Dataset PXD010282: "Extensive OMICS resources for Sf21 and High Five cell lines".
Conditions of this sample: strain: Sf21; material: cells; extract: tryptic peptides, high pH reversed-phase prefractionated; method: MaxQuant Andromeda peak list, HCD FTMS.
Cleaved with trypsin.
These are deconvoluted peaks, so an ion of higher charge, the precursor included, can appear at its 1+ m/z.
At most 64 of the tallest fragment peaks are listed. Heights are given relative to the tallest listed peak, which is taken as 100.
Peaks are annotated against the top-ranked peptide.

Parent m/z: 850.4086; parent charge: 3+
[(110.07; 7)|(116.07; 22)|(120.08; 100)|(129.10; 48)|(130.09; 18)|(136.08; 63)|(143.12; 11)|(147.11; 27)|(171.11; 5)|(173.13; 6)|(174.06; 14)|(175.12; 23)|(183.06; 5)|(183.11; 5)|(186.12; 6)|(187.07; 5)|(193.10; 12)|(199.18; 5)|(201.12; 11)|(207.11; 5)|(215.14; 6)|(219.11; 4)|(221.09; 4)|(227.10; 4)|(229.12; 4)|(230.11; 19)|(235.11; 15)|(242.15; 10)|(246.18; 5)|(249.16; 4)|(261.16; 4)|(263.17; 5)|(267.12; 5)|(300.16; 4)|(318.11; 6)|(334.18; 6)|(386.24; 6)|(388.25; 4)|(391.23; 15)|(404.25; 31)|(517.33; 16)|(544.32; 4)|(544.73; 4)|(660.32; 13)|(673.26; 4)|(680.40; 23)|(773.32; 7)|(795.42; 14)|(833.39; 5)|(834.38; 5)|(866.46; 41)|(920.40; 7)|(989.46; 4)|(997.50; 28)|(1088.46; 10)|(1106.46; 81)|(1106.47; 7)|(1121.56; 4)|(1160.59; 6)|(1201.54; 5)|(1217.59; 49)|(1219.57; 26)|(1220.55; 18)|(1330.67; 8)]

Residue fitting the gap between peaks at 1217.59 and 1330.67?
Taking the difference yields 113.08, in agreement with leucine or isoleucine (L/I), residue mass 113.08.

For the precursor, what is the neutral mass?
2548.204 Da [(m/z − 1.00728) × 3].

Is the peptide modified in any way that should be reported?
No, none to report.

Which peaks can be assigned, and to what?
120.08 (F immonium), 129.10 (y1-H2O), 130.09 (y1-NH3), 136.08 (Y immonium), 143.12 (int. GI-CO), 147.11 (y1), 171.11 (int. GI), 173.13 (int. TV-CO), 183.11 (int. TV-H2O), 187.07 (int. EG), 193.10 (int. GY-CO), 201.12 (int. TV), 207.11 (int. SF-CO), 221.09 (int. GY), 227.10 (int. PE), 235.11 (int. SF), 246.18 (y2), 300.16 (int. EGI), 318.11 (int. MAD), 334.18 (int. LGY), 386.24 (y4-H2O), 404.25 (y4), 517.33 (y5), 544.73 (b10-H2O 2+), 680.40 (y6), 773.32 (b7), 795.42 (y7), 866.46 (y8), 920.40 (b8), 997.50 (y9), 1088.46 (b10-H2O), 1106.46 (b10), 1201.54 (b11-H2O), 1217.59 (y11), 1330.67 (y12)

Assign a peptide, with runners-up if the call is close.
{"KPETDDSFEGILGYMADYLGTVK": "very high, 99%"}